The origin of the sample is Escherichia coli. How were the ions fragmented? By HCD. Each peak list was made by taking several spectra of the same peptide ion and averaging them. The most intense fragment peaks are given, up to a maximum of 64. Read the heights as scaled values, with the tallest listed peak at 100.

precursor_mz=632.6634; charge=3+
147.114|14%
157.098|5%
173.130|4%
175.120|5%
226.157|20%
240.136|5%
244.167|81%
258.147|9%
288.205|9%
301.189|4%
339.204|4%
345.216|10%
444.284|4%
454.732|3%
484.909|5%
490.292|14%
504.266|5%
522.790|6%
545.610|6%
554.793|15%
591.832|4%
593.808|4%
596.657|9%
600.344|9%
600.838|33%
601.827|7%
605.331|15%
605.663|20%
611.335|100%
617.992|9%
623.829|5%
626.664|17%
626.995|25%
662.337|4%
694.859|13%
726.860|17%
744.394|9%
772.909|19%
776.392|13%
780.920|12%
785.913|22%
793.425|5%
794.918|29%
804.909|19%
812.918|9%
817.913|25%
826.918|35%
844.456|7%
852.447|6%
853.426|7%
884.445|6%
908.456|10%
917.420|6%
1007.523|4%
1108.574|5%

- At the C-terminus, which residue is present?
  Lysine, K.

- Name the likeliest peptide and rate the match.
  RM(ox)QLNEELRHEVTPK (99%)

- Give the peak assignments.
  147.114 is y1, 226.157 is y2-H2O, 244.167 is y2, 345.216 is y3, 444.284 is y4, 490.292 is y8²⁺, 593.808 is b9²⁺, 611.335 is precursor-CH4SO³⁺, 626.664 is precursor-H2O³⁺, 626.995 is precursor-NH3³⁺, 662.337 is b10²⁺, 726.860 is b11²⁺, 776.392 is b12²⁺, 817.913 is b13-H2O²⁺, 826.918 is b13²⁺, 853.426 is b7-CH4SO, 917.420 is b7

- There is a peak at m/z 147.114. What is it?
  The ion y1 gives the peak at m/z 147.114; it corresponds to the last residue (K), charge 1+.

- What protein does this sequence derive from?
  ATP-dependent protease ATPase subunit HslU (hslU, P0A6H5), residues 37 to 51.

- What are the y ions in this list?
  y1, y2, y3, y4 and y8.

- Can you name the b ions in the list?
  b7, b9, b10, b11, b12 and b13.